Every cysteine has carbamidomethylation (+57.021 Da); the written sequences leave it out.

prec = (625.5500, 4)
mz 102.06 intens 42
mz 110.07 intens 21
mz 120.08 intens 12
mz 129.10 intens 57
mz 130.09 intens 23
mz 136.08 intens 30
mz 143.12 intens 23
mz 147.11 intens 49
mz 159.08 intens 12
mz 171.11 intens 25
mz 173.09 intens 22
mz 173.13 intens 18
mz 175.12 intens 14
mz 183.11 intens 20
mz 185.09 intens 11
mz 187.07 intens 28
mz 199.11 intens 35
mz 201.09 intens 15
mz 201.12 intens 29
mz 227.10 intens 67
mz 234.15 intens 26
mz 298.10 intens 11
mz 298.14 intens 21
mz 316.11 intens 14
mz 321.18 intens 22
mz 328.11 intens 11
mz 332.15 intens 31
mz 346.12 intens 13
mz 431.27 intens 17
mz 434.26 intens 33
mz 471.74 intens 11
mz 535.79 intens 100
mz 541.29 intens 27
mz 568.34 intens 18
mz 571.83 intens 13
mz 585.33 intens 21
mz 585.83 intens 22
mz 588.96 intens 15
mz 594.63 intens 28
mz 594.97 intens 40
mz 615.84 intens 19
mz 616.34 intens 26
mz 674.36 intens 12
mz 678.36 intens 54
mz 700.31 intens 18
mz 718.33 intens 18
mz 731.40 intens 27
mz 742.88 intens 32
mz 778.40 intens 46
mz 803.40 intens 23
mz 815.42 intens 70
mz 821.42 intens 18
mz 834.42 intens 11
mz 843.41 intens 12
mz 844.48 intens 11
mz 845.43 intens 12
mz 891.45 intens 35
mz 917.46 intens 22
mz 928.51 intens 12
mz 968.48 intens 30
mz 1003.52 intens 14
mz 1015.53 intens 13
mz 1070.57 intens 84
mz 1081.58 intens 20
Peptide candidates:
1. ISATEDTPEAEGEVPELYHQRK (90%)
Mods: none
Formula: C107H167N29O40
Precursor error: -8.6 ppm
Intensity explained: 68%
Bond coverage: 12 of 21
Precursor neutral mass: 2498.171 Da
Peaks accounted for: 102.06 is Imm-E, 110.07 is Imm-H, 129.10 is y1-18, 130.09 is y1-17, 136.08 is Imm-Y, 147.11 is y1, 159.08 is int(SA), 171.11 is int(TP-28), 173.09 is int(AT), 173.13 is a2, 183.11 is b2-18, 187.07 is int(EG), 199.11 is int(TP), 201.09 is int(EA), 201.12 is b2, 227.10 is int(PE), 298.10 is int(EGE-18), 298.14 is int(PEA), 316.11 is int(EGE), 328.11 is int(TED-18), 346.12 is int(TED), 431.27 is y3, 535.79 is y8^2, 568.34 is y4, 585.33 is y9^2, 585.83 is y9^2 iso1, 594.63 is y15^3, 594.97 is y15^3 iso1, 678.36 is y11^2, 700.31 is b7-18, 718.33 is b7, 731.40 is y5, 742.88 is y12^2, 778.40 is y13^2, 834.42 is y14-17^2, 844.48 is y6, 891.45 is y15^2, 1070.57 is y8

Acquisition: The sample analysed here came from Homo sapiens. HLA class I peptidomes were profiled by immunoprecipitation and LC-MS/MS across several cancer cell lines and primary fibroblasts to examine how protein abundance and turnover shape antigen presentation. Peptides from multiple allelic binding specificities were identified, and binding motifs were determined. Sample conditions: material: cells; extract: HLA class I bound peptides (immunoprecipitation); fraction: SCX fraction 2. The data were collected using HCD fragmentation.